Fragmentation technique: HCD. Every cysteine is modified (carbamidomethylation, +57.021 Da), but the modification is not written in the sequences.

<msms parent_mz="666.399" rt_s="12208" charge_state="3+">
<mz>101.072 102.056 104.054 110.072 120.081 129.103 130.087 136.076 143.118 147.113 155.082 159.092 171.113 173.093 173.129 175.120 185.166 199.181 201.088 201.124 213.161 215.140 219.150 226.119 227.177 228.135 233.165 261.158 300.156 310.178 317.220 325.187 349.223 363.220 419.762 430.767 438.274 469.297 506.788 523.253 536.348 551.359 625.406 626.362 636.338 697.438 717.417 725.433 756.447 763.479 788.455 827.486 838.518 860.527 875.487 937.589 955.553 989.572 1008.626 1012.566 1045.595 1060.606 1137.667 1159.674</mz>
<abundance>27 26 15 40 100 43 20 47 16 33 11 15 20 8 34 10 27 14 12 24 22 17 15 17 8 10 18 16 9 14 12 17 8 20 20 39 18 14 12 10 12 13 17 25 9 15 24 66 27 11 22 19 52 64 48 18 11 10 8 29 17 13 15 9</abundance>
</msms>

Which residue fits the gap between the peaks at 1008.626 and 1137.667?
Between the peaks lies a gap of 129.041, matching glutamate (E), for which the residue mass is 129.043.

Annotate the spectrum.
y1: 147.113
y2: 310.178
y4: 536.348
y7: 763.479
y8: 860.527
y8^2+: 430.767
y9: 989.572
y10: 1060.606
y11: 1159.674
b5: 626.362
b6: 725.433
b6^2+: 363.220
b7: 838.518
b7^2+: 419.762
b8: 937.589
b8^2+: 469.297
b9: 1008.626
b10: 1137.667
y1-18: 129.103
y1-17: 130.087
a6: 697.438
PGA internal: 226.119
GAV internal: 228.135
VAE internal: 300.156
PGAV internal: 325.187
PGAVL internal: 438.274
PGAVLL internal: 551.359
Q immonium: 101.072
E immonium: 102.056
Y immonium: 136.076

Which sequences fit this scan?
VRIEQVIVAEPGAVLLYK
Est. probability: 0.99
Competing matches: -